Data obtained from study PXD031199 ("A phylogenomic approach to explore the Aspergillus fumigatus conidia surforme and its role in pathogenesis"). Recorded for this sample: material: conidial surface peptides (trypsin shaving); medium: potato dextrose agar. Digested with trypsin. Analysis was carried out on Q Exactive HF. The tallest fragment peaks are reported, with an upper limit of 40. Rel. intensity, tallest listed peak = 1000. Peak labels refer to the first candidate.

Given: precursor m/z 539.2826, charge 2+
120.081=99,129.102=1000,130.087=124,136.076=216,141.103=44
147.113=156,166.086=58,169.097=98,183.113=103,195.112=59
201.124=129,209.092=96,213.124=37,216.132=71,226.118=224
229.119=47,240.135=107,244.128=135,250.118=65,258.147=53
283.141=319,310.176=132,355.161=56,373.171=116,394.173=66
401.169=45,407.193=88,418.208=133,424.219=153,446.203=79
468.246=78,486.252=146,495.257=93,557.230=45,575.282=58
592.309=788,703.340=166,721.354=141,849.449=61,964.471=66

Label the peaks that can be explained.
147.11 [y1], 310.18 [y2], 424.22 [y3], 495.26 [y4], 592.31 [y5], 721.35 [y6], 849.45 [y7], 964.47 [y8], 229.12 [b2], 486.25 [b4], 129.10 [y1-H2O], 130.09 [y1-NH3], 407.19 [y3-NH3], 575.28 [y5-NH3], 703.34 [y6-H2O], 468.25 [b4-H2O], 201.12 [a2], 141.10 [PA-CO internal], 169.10 [PA internal], 240.14 [KE-H2O internal], 244.13 [DK internal], 258.15 [KE internal], 283.14 [PAN internal], 355.16 [DKE-H2O internal], 373.17 [DKE internal], 446.20 [PANY internal], 136.08 [Imm-Y]

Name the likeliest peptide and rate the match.
LDKEPANYK
Conf.: 0.99

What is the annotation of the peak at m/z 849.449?
The peak at m/z 849.449 is y7: the last 7 residues (KEPANYK), charge 1+.